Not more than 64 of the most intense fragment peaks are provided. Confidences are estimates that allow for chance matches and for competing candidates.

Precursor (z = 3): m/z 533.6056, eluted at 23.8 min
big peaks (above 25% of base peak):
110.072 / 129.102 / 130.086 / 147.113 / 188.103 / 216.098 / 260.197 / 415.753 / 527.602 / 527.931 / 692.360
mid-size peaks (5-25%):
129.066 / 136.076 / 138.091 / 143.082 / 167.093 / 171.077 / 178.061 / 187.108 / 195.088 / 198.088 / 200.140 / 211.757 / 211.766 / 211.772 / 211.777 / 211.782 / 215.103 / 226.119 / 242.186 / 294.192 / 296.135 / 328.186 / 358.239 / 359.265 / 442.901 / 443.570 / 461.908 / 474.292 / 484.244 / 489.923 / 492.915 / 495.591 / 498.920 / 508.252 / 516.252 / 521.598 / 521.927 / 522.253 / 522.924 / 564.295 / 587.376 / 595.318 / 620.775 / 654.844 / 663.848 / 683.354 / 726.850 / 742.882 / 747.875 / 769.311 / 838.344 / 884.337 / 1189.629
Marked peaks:
y(1) +K 147.113
y(2) +L 260.197
y(3) +V 359.265
y(4) +D 474.292
y(5) +L 587.376
y(5)++ 294.192
y(6)++ +K 358.239
y(7)++ +D 415.753
y(10) +TEE 1189.629
y(10)++ 595.318
y(11)++ +H 663.848
y(11)+++ 442.901
y(12)++ +G 692.360
y(12)+++ 461.908
y(13)++ +T 742.882
y(13)+++ 495.591
b(2) +NT 216.098
b(7) 769.311
b(8) +D 884.337
b(11)++ +KLD 620.775
b(13)++ +VL 726.850
y(1)-H2O 129.102
y(1)-NH3 130.086
y(2)-H2O 242.186
y(11)-H2O++ 654.844
y(12)-H2O++ 683.354
b(2)-H2O 198.088
a(2) 188.103
precursor-H2O+++ 527.602
precursor-NH3+++ 527.931
int GH-CO 167.093
int DV-CO 187.108
int GH 195.088
int DV 215.103
int TGH 296.135
int LDV 328.186
H immonium 110.072
Candidate peptides:
#1 NTGHTEEDKLDVLK (0.99)
Theoretical neutral mass: 1597.7948 Da; Precursor error: +0.1 ppm; Bonds covered: 11 of 13; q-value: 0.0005; Source protein: Cryptic catabolic NAD-specific glutamate dehydrogenase GudB (gudB, P50735); Species: Bacillus subtilis; Measured neutral mass: 1597.795 Da

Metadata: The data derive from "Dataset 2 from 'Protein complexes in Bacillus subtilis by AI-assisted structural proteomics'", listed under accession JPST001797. Sample: Bacillus subtilis subsp. subtilis str. 168. Recorded for this sample: strain: 168; material: cell debris (insoluble fraction); treatment: in-cell crosslinking with DSSO; fraction: SCX 14. Proteolysis was carried out with trypsin. Acquisition instrument: Q Exactive HF.